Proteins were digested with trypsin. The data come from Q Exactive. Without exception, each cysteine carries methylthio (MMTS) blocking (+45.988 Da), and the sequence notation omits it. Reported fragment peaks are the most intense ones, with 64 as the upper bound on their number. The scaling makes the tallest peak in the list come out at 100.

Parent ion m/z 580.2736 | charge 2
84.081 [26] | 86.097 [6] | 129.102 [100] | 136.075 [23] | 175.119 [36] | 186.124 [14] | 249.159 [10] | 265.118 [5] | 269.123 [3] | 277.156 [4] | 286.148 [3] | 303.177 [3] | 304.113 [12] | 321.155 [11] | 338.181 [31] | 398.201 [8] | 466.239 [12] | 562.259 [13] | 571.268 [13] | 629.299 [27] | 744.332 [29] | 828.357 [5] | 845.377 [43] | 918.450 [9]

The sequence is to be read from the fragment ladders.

The precursor at m/z 580.2736 with charge 2+ has a neutral mass of 1158.533 Da.

y ladder, read from the C-terminal end, beginning with water plus a proton (19.018):
y1 175.119: +156.101 = R
y2 303.177: +128.058 = Q
y3 466.239: +163.062 = Y
y4 629.299: +163.060 = Y
y5 744.332: +115.033 = D
y6 845.377: +101.045 = T
Spacing between the final y ion and MH+: 314.16 = a mass that would fit K + W

Partial sequence: [gap 314.16]TDYYQR.

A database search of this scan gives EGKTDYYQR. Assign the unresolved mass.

EGK weighs 314.159, for the gap of 314.16.
Whole peptide: calculated 1158.531 Da, measured 1158.533.

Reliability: 99%
Matched peaks: y6 at 845.38, y1 at 175.12, y5 at 744.33, y4 at 629.30, imm(K-NH3) at 84.08, imm(Y) at 136.08, internal GK at 186.12, precursor-H2O²⁺ at 571.27, y3 at 466.24, b4-H2O at 398.20, y6-NH3 at 828.36, y2 at 303.18, y2-NH3 at 286.15